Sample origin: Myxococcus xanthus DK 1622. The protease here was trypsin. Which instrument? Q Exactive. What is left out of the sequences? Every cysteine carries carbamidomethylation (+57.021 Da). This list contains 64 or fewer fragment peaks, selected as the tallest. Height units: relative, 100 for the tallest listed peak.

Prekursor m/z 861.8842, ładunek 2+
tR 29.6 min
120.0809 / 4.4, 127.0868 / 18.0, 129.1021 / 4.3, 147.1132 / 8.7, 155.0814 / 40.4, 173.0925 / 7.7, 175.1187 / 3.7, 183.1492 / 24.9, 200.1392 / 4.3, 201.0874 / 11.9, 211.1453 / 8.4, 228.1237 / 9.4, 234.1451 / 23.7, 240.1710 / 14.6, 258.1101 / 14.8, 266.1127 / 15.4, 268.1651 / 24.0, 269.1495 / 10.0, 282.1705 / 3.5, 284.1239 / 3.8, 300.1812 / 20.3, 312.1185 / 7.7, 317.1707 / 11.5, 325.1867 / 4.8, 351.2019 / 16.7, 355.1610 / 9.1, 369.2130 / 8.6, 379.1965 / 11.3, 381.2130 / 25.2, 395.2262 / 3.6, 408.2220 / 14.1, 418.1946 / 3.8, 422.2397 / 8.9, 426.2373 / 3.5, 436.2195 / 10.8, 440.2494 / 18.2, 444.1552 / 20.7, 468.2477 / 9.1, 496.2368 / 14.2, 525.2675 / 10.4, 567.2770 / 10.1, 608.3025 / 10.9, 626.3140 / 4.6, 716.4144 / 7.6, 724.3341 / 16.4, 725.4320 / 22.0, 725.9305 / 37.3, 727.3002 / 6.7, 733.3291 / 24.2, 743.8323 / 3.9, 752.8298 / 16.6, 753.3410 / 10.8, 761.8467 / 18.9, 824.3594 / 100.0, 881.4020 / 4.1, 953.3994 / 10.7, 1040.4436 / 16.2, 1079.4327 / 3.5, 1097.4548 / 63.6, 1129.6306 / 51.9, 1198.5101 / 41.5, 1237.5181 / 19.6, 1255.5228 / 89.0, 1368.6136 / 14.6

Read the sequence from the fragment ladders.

A precursor at m/z 861.8842 with charge 2+ means a neutral mass of 1721.754 Da.

y-ion series, C-terminus onward, starting at 19.018 (water plus a proton):
y1 147.1132: +128.0954 = K
y2 234.1451: +87.0319 = S
y3 381.2130: +147.0679 = F
y4 496.2368: +115.0238 = D
y5 567.2770: +71.0402 = A
y6 727.3002: +160.0232 = C(+57.02)
y7 824.3594: +97.0592 = P
y8 953.3994: +129.0400 = E
y9 1040.4436: +87.0442 = S
y10 1097.4548: +57.0112 = G
y11 1198.5101: +101.0553 = T
y12 1255.5228: +57.0127 = G
y13 1368.6136: +113.0908 = L/I
Gap from the last y ion to MH+: 354.15 = an open gap

The b ions, taken from the N-terminus, build up from a proton (1.007):
b2 201.0874: +200.0801 = a gap that may be A + E (this step gives no order)
b3 258.1101: +57.0227 = G
b4 355.1610: +97.0509 = P
b5 468.2477: +113.0867 = L/I
b6 525.2675: +57.0198 = G
b7 626.3140: +101.0465 = T

Combined: [200.0801]GPLGTGSEPCADFSK. These steps give only the mass of each gap. I and L are not distinguished.

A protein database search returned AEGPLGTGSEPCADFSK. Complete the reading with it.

AE weighs 200.080, for the gap of 200.0801.
The peptide's calculated mass is 1721.757 Da.

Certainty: 99%
Peak annotations: 120.0809 (Imm-F), 127.0868 (internal GP-CO), 129.1021 (y1-H2O), 147.1132 (y1), 155.0814 (internal GP), 173.0925 (a2), 183.1492 (internal PL-CO), 201.0874 (b2), 211.1453 (internal PL), 234.1451 (y2), 258.1101 (b3), 266.1127 (internal EGP-H2O), 268.1651 (internal GPL), 284.1239 (internal EGP), 325.1867 (internal GPLG), 355.1610 (b4), 369.2130 (internal PLGT), 381.2130 (y3), 426.2373 (internal PLGTG), 440.2494 (a5), 444.1552 (internal PCAD), 468.2477 (b5), 496.2368 (y4), 525.2675 (b6), 567.2770 (y5), 608.3025 (b7-H2O), 626.3140 (b7), 724.3341 (y14-H2O++), 727.3002 (y6), 733.3291 (y14++), 752.8298 (y15-H2O++), 753.3410 (y15-NH3++), 761.8467 (y15++), 824.3594 (y7), 881.4020 (b10-H2O), 953.3994 (y8), 1040.4436 (y9), 1079.4327 (y10-H2O), 1097.4548 (y10), 1198.5101 (y11), 1237.5181 (y12-H2O), 1255.5228 (y12), 1368.6136 (y13)